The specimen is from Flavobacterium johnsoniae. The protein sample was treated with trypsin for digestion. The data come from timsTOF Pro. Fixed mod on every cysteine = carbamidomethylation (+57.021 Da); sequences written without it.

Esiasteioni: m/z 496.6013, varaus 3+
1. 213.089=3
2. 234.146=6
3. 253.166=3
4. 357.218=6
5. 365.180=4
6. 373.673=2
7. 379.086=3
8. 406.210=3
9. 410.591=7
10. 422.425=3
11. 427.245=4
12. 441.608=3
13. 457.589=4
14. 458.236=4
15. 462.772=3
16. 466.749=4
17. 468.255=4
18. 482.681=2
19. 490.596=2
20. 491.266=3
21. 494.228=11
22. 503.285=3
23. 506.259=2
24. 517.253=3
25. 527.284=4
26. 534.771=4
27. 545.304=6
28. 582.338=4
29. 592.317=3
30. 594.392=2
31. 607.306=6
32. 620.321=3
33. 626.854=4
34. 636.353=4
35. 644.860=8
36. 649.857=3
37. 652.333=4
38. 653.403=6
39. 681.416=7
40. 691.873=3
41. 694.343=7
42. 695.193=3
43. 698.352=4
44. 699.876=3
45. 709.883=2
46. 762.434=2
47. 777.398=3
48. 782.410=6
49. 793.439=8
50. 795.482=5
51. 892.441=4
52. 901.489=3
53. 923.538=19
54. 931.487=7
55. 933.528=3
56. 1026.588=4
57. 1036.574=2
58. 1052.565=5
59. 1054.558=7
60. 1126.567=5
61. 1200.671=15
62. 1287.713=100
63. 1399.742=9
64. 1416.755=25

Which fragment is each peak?
234.146 = y2 | 365.180 = y3 | 490.596 = precursor-H2O^3 | 494.228 = y4 | 592.317 = y10-NH3^2 | 607.306 = y5 | 636.353 = b6-H2O | 698.352 = int. PQVLEM | 699.876 = y12-H2O^2 | 782.410 = b7 | 931.487 = y8 | 1200.671 = y10 | 1287.713 = y11 | 1399.742 = y12-NH3 | 1416.755 = y12

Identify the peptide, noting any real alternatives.
AESLRPQVLEMSK
Chance of being right: 99%
Competing matches: -

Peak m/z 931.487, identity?
The ion observed at m/z 931.487 is y8. It represents the last 8 residues (PQVLEMSK), charge 1+.

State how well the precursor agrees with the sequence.
Calculated m/z 496.6011 implies an error of +0.5 ppm.